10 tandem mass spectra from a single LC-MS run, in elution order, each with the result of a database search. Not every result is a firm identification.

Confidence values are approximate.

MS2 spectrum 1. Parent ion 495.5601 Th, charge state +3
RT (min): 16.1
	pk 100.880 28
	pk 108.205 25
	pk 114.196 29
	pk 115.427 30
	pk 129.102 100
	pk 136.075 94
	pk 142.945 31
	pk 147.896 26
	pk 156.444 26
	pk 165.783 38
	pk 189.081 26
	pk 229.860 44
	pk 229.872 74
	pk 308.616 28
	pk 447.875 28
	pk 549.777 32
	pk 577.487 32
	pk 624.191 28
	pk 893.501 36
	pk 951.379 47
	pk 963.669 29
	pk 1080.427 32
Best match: KIYEDGDDDMKR, 60%
Explained peaks: immonium Y = 136.075 | y8 = 951.379 | y9 = 1080.427

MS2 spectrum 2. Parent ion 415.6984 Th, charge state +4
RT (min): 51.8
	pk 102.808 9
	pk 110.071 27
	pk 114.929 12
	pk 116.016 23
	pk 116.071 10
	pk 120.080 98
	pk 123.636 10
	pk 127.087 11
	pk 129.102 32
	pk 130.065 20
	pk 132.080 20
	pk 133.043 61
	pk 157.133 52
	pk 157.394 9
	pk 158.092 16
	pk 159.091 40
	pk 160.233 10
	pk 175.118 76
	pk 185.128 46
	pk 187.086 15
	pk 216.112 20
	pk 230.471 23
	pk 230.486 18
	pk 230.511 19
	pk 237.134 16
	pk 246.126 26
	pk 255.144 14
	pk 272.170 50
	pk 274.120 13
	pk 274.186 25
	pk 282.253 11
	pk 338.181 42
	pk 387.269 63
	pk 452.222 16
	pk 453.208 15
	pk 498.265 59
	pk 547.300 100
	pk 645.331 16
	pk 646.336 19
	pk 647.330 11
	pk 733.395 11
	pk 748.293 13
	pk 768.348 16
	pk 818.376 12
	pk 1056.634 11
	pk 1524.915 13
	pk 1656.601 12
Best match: KEGHWDC[Carbamidomethyl]SIC[Carbamidomethyl]LVR, 90%
Explained peaks: immonium H = 110.071 | immonium C(cam) = 133.043 | y1-NH3 = 158.092 | immonium W = 159.091 | y1 = 175.118 | y2 = 274.186 | y3 = 387.269 | b4 = 452.222 | y4 = 547.300

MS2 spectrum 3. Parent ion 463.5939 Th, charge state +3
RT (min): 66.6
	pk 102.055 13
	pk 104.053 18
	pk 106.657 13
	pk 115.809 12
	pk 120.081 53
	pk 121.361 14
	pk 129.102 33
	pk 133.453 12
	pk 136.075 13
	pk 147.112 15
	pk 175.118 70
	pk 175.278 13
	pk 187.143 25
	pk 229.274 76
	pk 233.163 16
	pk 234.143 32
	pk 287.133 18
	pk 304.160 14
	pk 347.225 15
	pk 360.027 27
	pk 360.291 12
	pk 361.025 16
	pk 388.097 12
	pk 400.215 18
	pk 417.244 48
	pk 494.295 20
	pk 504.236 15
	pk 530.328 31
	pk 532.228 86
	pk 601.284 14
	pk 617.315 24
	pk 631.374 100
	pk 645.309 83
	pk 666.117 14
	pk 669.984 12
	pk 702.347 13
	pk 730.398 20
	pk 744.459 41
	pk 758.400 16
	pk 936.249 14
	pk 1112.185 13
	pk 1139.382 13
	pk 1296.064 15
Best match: RC[Carbamidomethyl]NTLITLIER, 99%
Explained peaks: immonium E = 102.055 | y1 = 175.118 | y2-NH3 = 287.133 | y2 = 304.160 | y3-NH3 = 400.215 | y3 = 417.244 | a4 = 504.236 | y4 = 530.328 | b4 = 532.228 | a5 = 617.315 | y5 = 631.374 | b5 = 645.309 | a6 = 730.398 | y6 = 744.459 | b6 = 758.400

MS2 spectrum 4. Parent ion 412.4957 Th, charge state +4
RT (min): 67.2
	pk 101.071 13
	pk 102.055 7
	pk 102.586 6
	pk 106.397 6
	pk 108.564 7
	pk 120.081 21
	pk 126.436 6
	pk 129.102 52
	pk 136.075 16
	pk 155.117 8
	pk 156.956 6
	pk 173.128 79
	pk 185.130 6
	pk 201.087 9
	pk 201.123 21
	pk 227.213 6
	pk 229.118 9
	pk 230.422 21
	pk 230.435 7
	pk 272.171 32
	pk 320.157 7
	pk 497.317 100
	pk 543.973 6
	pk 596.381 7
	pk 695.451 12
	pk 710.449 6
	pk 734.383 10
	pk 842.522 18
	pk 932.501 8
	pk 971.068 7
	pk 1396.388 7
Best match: TVEALYKFVVPKPR, 90%
Explained peaks: immonium E = 102.055 | immonium F = 120.081 | immonium Y = 136.075 | a2 = 173.128 | AL internal = 185.130 | EA internal = 201.087 | b2 = 201.123 | VE internal = 229.118 | y2 = 272.171 | y4 = 497.317 | y5 = 596.381 | y6 = 695.451 | y7 = 842.522

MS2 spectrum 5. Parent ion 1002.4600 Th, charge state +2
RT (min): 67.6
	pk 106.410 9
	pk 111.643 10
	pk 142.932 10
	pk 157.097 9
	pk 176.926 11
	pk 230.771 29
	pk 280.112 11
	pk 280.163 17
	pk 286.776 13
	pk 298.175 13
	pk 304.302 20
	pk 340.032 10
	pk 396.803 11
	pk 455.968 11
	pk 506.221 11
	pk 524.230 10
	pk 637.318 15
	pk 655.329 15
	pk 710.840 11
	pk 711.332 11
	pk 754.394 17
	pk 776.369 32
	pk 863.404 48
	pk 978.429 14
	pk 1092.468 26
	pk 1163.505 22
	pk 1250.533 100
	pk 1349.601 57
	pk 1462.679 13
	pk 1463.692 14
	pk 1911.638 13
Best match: ELDPSLVSANDSPSGMQTR, 90%
Explained peaks: PSL-H2O internal = 280.163 | PSL internal = 298.175 | b5-H2O = 524.230 | b6-H2O = 637.318 | b6 = 655.329 | b7 = 754.394 | y7 = 776.369 | y8 = 863.404 | y9 = 978.429 | y10 = 1092.468 | y11 = 1163.505 | y12 = 1250.533 | y13 = 1349.601 | y14 = 1462.679 | y14 isotope = 1463.692

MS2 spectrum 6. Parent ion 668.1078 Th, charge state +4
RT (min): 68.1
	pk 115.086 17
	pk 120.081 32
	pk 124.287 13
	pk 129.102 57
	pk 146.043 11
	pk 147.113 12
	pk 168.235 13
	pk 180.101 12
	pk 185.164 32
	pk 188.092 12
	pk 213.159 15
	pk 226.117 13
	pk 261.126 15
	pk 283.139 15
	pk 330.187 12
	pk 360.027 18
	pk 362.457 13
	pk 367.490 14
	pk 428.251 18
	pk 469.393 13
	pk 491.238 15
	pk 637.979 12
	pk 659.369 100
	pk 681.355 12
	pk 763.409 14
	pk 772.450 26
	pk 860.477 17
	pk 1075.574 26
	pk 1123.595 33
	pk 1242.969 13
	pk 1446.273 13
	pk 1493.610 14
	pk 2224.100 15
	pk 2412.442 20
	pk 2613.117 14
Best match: KDLSLGLDDSRTNTPQGVLPSSQLK, 60%
Explained peaks: y1-H2O = 129.102 | y1 = 147.113 | b2-H2O = 226.117 | PQG internal = 283.139 | y6++ = 330.187 | y6 = 659.369 | y7 = 772.450

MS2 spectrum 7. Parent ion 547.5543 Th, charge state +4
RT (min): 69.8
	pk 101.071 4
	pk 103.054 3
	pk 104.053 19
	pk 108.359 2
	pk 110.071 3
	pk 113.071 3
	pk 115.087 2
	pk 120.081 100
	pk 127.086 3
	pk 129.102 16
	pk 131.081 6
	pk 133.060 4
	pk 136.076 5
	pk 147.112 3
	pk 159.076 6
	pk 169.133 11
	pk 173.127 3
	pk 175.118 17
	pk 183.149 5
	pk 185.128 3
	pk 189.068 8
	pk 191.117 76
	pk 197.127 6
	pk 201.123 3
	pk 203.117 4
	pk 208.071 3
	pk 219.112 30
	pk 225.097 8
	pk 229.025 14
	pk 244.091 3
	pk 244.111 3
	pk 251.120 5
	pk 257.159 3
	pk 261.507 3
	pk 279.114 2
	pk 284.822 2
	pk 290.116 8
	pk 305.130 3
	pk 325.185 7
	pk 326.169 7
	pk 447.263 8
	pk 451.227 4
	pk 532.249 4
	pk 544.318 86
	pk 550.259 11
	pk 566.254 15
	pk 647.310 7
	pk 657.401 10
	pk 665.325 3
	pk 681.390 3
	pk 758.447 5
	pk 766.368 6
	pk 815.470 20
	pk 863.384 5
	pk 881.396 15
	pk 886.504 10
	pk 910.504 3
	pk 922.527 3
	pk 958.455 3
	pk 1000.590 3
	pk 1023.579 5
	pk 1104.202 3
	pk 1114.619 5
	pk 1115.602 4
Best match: AFMGTPVQKLDLAGTLPGSKR, 90%
Explained peaks: immonium Q = 101.071 | immonium M = 104.053 | immonium F = 120.081 | GT-CO internal = 131.081 | GT internal = 159.076 | PV-CO internal = 169.133 | y1 = 175.118 | LA internal = 185.128 | MG internal = 189.068 | a2 = 191.117 | PV internal = 197.127 | b2 = 219.112 | FM-CO internal = 251.120 | QK internal = 257.159 | FM internal = 279.114 | MGT internal = 290.116 | PVQ internal = 325.185 | y4 = 447.263 | y5 = 544.318 | y6 = 657.401 | PVQKLD internal = 681.390 | y7 = 758.447 | y8 = 815.470 | y9 = 886.504 | y11 = 1114.619
Looks chimeric with: SHPLDPIDTVDFER/3 at m/z 547.60, with b2 = 225.097 | y3 = 451.227 | b5 = 550.259 | y4 = 566.254 | b6 = 647.310 | y5 = 665.325 | y6 = 766.368 | y7 = 881.396

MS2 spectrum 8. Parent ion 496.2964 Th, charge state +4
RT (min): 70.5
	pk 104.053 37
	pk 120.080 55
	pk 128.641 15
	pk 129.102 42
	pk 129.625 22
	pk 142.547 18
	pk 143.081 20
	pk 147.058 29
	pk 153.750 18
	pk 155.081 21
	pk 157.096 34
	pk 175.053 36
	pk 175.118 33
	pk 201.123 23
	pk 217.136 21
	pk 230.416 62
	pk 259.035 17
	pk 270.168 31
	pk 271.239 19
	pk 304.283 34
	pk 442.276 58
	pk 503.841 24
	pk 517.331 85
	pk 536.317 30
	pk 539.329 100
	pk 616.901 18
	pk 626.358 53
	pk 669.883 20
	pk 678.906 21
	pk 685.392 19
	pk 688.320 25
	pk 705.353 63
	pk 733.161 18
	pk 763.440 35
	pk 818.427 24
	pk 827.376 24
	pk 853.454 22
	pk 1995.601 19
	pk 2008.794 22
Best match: RGGGLRLPLLPPESPGPLR, 90%
Explained peaks: y1 = 175.118 | y5++ = 270.168 | y4 = 442.276 | b10++ = 517.331 | y5 = 539.329 | y6 = 626.358 | b13++ = 678.906

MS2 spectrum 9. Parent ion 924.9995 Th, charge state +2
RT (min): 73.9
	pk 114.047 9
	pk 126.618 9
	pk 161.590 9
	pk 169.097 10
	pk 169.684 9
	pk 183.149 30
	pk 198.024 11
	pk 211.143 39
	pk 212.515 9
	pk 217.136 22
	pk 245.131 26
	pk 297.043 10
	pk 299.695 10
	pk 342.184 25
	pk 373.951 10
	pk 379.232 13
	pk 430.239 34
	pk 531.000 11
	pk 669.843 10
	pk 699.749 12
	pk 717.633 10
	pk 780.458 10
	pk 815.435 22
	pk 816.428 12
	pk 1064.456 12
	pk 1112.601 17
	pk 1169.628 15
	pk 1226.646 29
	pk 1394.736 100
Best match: IMPLPAGGPSISQGLPASR, 90%
Explained peaks: PA internal = 169.097 | PL-CO internal = 183.149 | PL internal = 211.143 | a2 = 217.136 | b2 = 245.131 | b3 = 342.184 | PLPA internal = 379.232 | y4 = 430.239 | y8 = 815.435 | y11 = 1112.601 | y12 = 1169.628 | y13 = 1226.646 | y15 = 1394.736

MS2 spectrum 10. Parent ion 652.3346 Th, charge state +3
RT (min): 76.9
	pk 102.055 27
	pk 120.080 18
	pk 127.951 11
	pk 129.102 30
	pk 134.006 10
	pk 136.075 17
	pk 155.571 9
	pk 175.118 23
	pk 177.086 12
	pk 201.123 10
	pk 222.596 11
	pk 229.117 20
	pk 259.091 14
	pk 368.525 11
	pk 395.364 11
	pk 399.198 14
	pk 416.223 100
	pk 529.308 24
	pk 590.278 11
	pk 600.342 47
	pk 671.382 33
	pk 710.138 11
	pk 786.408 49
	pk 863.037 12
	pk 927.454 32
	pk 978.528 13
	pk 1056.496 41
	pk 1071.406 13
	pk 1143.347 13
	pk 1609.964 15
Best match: KGPELC[Carbamidomethyl]LEELDAAIPGSR, 90%
Explained peaks: immonium E = 102.055 | y1 = 175.118 | LD-CO internal = 201.123 | LD internal = 229.117 | EE internal = 259.091 | y4-NH3 = 399.198 | y4 = 416.223 | y5 = 529.308 | y6 = 600.342 | y7 = 671.382 | y8 = 786.408 | b8 = 927.454 | b9 = 1056.496

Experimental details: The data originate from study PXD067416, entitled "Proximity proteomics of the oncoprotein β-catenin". The specimen is from Homo sapiens. Proteins were digested with trypsin. Spectra were recorded on LTQ Orbitrap Velos using HCD fragmentation.